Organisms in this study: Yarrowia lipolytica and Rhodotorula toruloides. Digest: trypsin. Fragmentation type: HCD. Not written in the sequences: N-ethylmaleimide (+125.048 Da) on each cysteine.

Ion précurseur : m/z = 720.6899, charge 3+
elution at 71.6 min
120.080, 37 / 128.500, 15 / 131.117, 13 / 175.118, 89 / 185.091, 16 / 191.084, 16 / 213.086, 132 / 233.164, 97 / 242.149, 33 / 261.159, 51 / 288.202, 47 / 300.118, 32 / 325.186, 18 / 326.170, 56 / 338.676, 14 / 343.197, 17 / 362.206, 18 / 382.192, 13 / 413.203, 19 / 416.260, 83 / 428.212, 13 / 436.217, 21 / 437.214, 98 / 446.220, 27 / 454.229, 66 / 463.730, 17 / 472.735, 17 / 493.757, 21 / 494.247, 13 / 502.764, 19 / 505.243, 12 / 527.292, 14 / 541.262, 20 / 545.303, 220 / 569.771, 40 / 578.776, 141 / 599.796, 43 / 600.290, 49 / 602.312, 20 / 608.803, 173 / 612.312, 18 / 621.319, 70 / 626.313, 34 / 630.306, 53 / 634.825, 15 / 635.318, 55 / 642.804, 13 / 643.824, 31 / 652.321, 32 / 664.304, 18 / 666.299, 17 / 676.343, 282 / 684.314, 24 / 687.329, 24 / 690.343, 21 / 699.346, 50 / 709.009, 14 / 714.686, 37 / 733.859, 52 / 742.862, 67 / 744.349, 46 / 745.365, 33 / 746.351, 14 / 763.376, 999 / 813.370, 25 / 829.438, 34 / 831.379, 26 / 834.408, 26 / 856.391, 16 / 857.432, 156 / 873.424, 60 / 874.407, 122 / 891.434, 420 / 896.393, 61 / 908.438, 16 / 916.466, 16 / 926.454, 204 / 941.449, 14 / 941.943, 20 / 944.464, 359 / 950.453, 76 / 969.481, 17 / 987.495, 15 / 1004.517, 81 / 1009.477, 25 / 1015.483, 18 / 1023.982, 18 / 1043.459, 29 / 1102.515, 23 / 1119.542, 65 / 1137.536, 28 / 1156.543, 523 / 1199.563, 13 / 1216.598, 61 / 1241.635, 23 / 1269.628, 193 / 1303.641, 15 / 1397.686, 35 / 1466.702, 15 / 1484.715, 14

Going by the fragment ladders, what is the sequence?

The uncharged mass of the precursor at m/z 720.6899 (3+) is 2159.048 Da.

y series, C-terminal end first, starting from the mass of water plus a proton (19.018):
y1 175.118: +156.100 = R
y2 288.202: +113.084 = L/I
y3 416.260: +128.058 = Q
y4 545.303: +129.043 = E
y5 676.343: +131.040 = M
y6 763.376: +87.033 = S
y7 891.434: +128.058 = Q
y8 1004.517: +113.083 = L/I
y9 1119.542: +115.025 = D
y10 1216.598: +97.056 = P
From the last y ion to the whole peptide (MH+): 943.46 = a gap (residues unknown)

b ladder, starting at 1.007 for a proton, read from the N-terminus:
b2 261.159: +260.152 = tentatively F + L/I, order unknown
b3 362.206: +101.047 = T
b5 630.306: +268.100 = tentatively H + M, order unknown
b6 687.329: +57.023 = G
b7 744.349: +57.020 = G
b8 857.432: +113.083 = L/I
b9 944.464: +87.032 = S
b11 1156.543: +212.079 = tentatively D + P, order unknown
b12 1269.628: +113.085 = L/I
b13 1397.686: +128.058 = Q
b14 1484.715: +87.029 = S

What the steps support is (260.152 Da)T(268.100 Da)GGLSPDLQSMEQLR; they leave the rest open. Mass does not tell L from I, so L stands for either.

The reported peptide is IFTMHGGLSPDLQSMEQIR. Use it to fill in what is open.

The gap of 260.152 is IF, calculated 260.152.
The gap of 268.100 is MH, calculated 268.099.
Its calculated mass is 2159.050 Da, and the precursor gives 2159.048.

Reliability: high
Peaks accounted for:
- 120.080: Imm-F
- 175.118: y1
- 185.091: internal SP
- 213.086: internal PD
- 233.164: a2
- 242.149: internal LQ
- 261.159: b2
- 288.202: y2
- 300.118: internal SPD
- 326.170: internal PDL
- 338.676: y5²⁺
- 362.206: b3
- 382.192: y6²⁺
- 413.203: internal LSPD
- 416.260: y3
- 437.214: y7-H2O²⁺
- 446.220: y7²⁺
- 454.229: internal PDLQ
- 463.730: b9-H2O²⁺
- 472.735: b9²⁺
- 493.757: y8-H2O²⁺
- 494.247: y8-NH3²⁺
- 502.764: y8²⁺
- 527.292: y4-H2O
- 541.262: internal PDLQS
- 545.303: y4
- 569.771: b11-H2O²⁺
- 578.776: b11²⁺
- 599.796: y10-H2O²⁺
- 600.290: y10-NH3²⁺
- 602.312: a5
- 608.803: y10²⁺
- 626.313: b12-H2O²⁺
- 630.306: b5
- 635.318: b12²⁺
- 652.321: y11²⁺
- 676.343: y5
- 687.329: b6
- 690.343: b13-H2O²⁺
- 699.346: b13²⁺
- 714.686: p-H2O³⁺
- 733.859: b14-H2O²⁺
- 742.862: b14²⁺
- 744.349: b7
- 745.365: y6-H2O
- 746.351: y6-NH3
- 763.376: y6
- 829.438: a8
- 834.408: y15²⁺
- 857.432: b8
- 873.424: y7-H2O
- 874.407: y7-NH3
- 891.434: y7
- 916.466: a9
- 926.454: b9-H2O
- 941.449: y17-H2O²⁺
- 941.943: y17-NH3²⁺
- 944.464: b9
- 950.453: y17²⁺
- 987.495: y8-NH3
- 1004.517: y8
- 1015.483: y18-NH3²⁺
- 1023.982: y18²⁺
- 1102.515: y9-NH3
- 1119.542: y9
- 1156.543: b11
- 1199.563: y10-NH3
- 1216.598: y10
- 1241.635: a12
- 1269.628: b12
- 1397.686: b13
- 1466.702: b14-H2O
- 1484.715: b14